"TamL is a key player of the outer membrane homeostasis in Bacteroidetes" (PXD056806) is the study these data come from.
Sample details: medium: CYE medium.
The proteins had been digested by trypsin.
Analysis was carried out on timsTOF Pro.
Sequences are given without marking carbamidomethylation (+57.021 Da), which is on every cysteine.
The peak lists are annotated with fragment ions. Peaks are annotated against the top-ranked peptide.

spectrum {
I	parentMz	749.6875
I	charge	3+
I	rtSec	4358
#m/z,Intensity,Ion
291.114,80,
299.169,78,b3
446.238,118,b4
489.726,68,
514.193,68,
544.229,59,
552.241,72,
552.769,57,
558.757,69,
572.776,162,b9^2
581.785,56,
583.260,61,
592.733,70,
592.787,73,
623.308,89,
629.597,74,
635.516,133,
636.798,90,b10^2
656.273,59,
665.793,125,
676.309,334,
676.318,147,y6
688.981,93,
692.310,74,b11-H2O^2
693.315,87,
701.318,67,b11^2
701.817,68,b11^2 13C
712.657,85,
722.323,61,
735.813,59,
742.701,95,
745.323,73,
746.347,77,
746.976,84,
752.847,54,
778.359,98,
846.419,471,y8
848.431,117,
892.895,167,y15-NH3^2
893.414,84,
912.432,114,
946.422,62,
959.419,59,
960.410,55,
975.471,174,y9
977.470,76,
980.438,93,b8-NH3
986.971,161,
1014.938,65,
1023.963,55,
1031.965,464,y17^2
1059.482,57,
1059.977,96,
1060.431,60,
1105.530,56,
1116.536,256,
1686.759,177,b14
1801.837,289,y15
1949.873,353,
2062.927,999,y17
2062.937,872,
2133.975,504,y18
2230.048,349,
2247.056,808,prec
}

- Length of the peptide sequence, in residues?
  The peptide is 19 residues long.

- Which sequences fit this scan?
  #1 LANFNWHNFQEGIDAVDEK (secure)